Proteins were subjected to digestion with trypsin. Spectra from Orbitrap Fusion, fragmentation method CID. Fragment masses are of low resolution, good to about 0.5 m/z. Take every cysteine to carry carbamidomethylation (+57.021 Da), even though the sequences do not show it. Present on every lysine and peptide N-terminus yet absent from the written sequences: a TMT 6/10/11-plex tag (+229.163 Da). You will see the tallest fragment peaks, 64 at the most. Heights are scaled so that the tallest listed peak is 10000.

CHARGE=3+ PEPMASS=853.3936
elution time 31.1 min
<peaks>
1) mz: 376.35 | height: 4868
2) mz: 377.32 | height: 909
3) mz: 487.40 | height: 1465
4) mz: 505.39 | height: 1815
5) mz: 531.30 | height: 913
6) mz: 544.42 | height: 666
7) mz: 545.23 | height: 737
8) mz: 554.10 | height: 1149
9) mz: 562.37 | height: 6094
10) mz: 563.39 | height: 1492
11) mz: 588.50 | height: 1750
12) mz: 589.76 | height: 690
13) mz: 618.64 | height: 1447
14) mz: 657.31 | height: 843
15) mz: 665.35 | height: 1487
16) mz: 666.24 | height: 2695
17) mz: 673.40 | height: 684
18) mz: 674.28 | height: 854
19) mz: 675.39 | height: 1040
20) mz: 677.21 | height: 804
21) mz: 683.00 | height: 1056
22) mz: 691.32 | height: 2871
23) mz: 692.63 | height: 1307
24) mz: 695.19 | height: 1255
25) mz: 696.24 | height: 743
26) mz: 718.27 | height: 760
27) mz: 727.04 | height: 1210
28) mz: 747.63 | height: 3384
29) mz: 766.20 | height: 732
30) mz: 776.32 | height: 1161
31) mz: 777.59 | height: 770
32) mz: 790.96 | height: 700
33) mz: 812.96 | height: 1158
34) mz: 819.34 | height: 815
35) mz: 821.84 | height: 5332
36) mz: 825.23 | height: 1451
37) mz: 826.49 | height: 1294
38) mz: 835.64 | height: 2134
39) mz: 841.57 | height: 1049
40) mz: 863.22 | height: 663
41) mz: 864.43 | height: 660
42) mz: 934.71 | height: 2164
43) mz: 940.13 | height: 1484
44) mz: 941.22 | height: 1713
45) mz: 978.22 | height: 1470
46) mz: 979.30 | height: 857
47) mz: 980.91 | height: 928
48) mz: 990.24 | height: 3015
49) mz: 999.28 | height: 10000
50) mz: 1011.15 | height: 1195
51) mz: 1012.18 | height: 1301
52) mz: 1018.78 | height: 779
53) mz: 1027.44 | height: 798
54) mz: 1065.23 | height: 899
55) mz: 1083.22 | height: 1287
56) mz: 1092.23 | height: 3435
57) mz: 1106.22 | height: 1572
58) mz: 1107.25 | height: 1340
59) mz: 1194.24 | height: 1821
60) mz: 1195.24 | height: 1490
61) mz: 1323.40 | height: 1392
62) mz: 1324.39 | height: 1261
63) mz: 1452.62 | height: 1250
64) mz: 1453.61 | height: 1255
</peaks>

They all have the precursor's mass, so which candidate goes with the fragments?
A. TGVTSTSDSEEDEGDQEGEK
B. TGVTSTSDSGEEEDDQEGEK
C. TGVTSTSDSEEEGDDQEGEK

Best fit: C
Tally of matched b and y ions: 19 for A, 16 for B and 22 for C.

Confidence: 99%
Ion assignments: 376.35 is y1, 505.39 is y2, 562.37 is y3, 691.32 is y4, 819.34 is y5, 683.00 is y10^2, 747.63 is y11^2, 790.96 is y12^2, 487.40 is b3, 588.50 is b4, 675.39 is b5, 776.32 is b6, 1452.62 is b12, 727.04 is b12^2, 812.96 is b14^2, 999.28 is b17^2, 1092.23 is b19^2, 544.42 is y3-H2O, 673.40 is y4-H2O, 657.31 is b5-H2O, 990.24 is b17-H2O^2, 1083.22 is b19-H2O^2, 934.71 is b16^2 or y6, 377.32 is y1 M+1, 563.39 is y3 M+1, 1453.61 is b12 M+1